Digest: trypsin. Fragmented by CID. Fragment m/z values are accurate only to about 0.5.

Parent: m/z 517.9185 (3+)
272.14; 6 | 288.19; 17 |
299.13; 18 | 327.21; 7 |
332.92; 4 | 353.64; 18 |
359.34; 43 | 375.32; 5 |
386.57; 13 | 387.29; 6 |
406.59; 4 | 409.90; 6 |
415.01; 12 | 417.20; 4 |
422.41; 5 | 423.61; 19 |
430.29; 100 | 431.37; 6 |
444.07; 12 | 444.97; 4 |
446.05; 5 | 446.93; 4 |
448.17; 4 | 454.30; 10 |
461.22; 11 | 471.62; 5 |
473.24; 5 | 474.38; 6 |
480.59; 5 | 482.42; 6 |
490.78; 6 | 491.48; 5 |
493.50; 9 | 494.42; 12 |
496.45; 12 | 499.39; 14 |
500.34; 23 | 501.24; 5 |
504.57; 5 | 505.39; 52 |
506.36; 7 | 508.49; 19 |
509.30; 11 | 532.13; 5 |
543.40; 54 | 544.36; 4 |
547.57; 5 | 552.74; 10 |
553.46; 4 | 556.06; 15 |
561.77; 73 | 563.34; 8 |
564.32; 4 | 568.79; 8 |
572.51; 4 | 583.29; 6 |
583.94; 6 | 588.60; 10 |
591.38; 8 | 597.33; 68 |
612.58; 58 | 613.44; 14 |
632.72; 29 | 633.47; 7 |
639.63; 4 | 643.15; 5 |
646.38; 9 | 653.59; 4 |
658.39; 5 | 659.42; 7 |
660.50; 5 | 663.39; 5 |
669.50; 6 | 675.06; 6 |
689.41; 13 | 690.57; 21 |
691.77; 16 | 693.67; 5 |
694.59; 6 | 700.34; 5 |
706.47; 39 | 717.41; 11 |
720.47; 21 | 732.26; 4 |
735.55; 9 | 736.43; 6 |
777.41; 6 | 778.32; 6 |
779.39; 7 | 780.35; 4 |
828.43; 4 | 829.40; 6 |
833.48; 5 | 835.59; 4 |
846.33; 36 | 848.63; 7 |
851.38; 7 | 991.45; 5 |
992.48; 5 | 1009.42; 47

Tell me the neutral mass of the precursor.
Using (m/z − 1.00728) × 3, the mass is 1550.734 Da.

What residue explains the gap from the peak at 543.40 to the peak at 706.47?
gap=163.07; residue=tyrosine (Y); residue mass=163.06

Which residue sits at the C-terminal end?
It is arginine (R).

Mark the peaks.
430.29 y4, 561.77 b11^2, 597.33 b12^2, 543.40 y5, 505.39 b10^2, 1009.42 b10, 359.34 y3 or b8^2, 706.47 y6, 846.33 b9, 632.72 b13^2, 423.61 b9^2, 288.19 y2, 689.41 b14^2 or y6-NH3, 496.45 b10-H2O^2, 461.22 b5, 717.41 b8, 552.74 b11-H2O^2, 646.38 b7, 431.37 y4 iso1, 835.59 y7, 544.36 y5 iso1

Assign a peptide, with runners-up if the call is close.
1. SGSNDANAEYLAAIR 99%